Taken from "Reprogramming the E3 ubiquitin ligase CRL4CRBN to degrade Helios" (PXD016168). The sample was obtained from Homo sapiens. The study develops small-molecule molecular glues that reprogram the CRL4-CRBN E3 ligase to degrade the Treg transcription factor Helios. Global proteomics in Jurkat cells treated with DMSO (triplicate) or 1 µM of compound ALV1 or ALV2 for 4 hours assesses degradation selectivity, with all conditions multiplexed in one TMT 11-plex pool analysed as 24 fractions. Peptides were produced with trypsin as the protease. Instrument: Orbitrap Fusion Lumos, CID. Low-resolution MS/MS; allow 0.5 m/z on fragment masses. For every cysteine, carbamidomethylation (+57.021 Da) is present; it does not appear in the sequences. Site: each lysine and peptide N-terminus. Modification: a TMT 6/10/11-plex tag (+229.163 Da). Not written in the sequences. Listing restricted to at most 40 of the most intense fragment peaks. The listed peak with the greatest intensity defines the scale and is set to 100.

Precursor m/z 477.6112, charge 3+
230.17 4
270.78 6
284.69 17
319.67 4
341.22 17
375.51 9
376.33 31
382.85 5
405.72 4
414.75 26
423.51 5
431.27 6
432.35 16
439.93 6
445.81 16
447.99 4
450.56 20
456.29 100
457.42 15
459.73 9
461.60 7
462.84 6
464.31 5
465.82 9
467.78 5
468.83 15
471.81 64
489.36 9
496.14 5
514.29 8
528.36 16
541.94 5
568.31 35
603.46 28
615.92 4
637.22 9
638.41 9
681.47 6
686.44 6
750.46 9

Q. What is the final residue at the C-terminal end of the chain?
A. Lysine (K)

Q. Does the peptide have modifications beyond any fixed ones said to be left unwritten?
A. Modified: yes (oxidation on M6).

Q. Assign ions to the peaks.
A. {"376.33": "y1 +K", "489.36": "y2 +L", "603.46": "y3 +N", "750.46": "y4 +M(ox)", "432.35": "y5++ +L", "431.27": "b3 +SGG", "568.31": "b4 +H", "284.69": "b4++", "681.47": "b5 +L", "341.22": "b5++", "414.75": "b6++ +M(ox)", "528.36": "b8++ +NL", "405.72": "b6-H2O++"}

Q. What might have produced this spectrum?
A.
* SGGHLM(ox)NLK	0.99

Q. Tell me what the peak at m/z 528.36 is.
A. The ion b8++ accounts for m/z 528.36: the first 8 residues (SGGHLMNL), charge 2+.